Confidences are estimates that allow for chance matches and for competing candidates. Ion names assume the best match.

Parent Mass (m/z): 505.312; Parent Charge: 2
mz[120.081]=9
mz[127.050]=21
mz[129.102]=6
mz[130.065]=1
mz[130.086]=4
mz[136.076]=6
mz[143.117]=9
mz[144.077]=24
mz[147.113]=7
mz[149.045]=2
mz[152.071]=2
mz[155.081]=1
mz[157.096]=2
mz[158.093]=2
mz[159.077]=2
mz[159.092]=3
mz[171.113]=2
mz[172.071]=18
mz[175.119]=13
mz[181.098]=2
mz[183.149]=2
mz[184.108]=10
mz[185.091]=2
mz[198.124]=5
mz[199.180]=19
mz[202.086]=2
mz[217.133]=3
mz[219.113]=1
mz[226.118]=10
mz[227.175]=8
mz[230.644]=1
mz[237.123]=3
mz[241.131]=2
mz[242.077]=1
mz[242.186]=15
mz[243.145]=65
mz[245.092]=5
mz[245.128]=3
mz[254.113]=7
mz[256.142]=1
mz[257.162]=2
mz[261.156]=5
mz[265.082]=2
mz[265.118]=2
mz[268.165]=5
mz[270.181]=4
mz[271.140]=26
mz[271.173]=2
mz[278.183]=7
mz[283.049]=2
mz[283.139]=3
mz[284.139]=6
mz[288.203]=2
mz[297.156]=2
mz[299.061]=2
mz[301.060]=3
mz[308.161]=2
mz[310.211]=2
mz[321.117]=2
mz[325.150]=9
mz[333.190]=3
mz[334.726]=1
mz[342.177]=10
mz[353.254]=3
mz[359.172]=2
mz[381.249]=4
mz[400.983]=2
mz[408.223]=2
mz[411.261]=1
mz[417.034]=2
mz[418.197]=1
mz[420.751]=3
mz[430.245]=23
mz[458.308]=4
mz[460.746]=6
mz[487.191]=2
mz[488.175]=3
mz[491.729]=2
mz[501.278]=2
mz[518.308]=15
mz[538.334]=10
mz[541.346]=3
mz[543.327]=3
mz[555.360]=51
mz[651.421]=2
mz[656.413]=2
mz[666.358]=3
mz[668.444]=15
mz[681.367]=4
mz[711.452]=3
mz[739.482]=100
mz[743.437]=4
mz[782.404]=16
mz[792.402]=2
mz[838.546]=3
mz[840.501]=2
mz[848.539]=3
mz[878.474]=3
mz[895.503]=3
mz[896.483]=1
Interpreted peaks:
  175.119 y(1) +R
  288.203 y(2) +I
  458.308 y(4) +GL
  555.360 y(5) +P
  278.183 y(5)^2+
  668.444 y(6) +L
  334.726 y(6)^2+
  739.482 y(7) +A
  838.546 y(8) +V
  172.071 b(1) +(cam)-N
  271.140 b(2) +V
  342.177 b(3) +A
  158.093 y(1)-NH3
  271.173 y(2)-NH3
  538.334 y(5)-NH3
  651.421 y(6)-NH3
  411.261 y(8)-NH3^2+
  254.113 b(2)-NH3
  325.150 b(3)-NH3
  144.077 a(1)
  243.145 a(2)
  143.117 int. VA-CO
  155.081 int. PG
  171.113 int. VA
  199.180 int. LI-CO
  227.175 int. LI
  268.165 int. LPG
  381.249 int. VALP
Rank 1: (cam)-NVALPGLIR (probable)
Molecular formula: C45H80N14O12 | Calculated mass: 1008.6080 Da | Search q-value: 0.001 | Taxon: Arabidopsis thaliana | Precursor neutral mass: 1008.609 Da

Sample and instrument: Source organism: Arabidopsis thaliana. Sample conditions: material: anthers; time: flower stage 12-15; extract: immunoprecipitate. The proteins had been digested by trypsin. Precursors were fragmented using HCD; instrument: LTQ.